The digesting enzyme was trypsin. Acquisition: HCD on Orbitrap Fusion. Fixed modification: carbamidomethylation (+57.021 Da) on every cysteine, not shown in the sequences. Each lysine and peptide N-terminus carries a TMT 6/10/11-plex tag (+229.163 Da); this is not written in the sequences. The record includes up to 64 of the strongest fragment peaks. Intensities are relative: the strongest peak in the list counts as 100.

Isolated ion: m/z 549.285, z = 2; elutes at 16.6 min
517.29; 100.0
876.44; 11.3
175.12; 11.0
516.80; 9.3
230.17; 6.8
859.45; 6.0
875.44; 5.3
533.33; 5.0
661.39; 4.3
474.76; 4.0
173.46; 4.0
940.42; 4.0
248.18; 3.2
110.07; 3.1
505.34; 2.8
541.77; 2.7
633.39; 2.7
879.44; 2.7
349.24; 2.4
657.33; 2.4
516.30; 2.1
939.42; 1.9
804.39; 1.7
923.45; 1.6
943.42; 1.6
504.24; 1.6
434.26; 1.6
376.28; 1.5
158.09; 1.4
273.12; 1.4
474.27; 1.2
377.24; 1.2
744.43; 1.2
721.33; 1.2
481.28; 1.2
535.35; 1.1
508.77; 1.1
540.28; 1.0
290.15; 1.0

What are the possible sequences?
FGVQM[Oxidation]DR, probability 0.99

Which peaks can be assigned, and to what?
y1 175.12, y2 290.15, y6 721.33, b1 377.24, b2 434.26, b3 533.33, b4 661.39, b6 923.45, y1-NH3 158.09, y2-NH3 273.12, y6-CH4SO 657.33, b5-CH4SO 744.43, b6-CH4SO 859.45, a1 349.24, a3 505.34, a4 633.39, precursor-CH4SO²⁺ 517.29, precursor-H2O²⁺ 540.28, cleaved tag 230.17

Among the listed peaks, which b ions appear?
b1, b2, b3, b4 and b6.

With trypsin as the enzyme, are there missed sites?
Zero.

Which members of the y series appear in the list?
y1, y2 and y6.